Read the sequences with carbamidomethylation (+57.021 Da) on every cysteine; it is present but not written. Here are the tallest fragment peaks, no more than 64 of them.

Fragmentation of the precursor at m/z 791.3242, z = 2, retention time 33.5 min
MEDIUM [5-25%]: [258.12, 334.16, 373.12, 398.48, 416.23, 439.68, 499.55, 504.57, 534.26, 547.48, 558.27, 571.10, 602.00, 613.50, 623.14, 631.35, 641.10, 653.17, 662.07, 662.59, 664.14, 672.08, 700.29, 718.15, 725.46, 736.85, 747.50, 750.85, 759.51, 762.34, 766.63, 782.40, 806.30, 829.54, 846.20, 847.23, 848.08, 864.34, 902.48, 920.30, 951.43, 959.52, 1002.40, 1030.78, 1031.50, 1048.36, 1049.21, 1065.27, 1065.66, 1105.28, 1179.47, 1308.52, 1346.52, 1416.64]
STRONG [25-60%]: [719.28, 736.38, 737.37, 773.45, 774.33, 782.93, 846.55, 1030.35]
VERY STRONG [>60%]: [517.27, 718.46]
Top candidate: DCEM[Oxidation]ALQSNPDSAK - 0.90
Modifications: oxidation on M4 | Calculated monoisotopic mass: 1580.6447 Da | Precursor error: -6.8 ppm | Bond coverage: 6 of 13 | From protein: STI1 domain-containing protein (AB1Y20_020368, A0AB34JXE8) | Position in protein: 194-207 | Taxon: Prymnesium parvum | Stretches of unproven order: D1-M4, P10-K14
Matched peaks:
y5: 517.27
y6: 631.35
y7: 718.46
y8: 846.55
y9: 959.52
y10: 1030.35
b5: 623.14
b6: 736.38
b7: 864.34
b8: 951.43
b9: 1065.27
y7-H2O: 700.29
b2-H2O: 258.12
b4-H2O: 534.26
b9-NH3: 1048.36
b12-H2O: 1346.52
precursor-H2O^2: 782.40
y7 13C: 719.28
b9-NH3 13C: 1049.21

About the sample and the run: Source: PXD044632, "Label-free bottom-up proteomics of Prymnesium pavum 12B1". This one is from Prymnesium parvum. Conditions of this sample: strain: 12B1; material: lyophilized cell pellet; extract: tryptic peptides (urea/SDS lysate). Digestion: trypsin. Acquisition: CID on Orbitrap Fusion. Fragment tolerance: 0.5 m/z.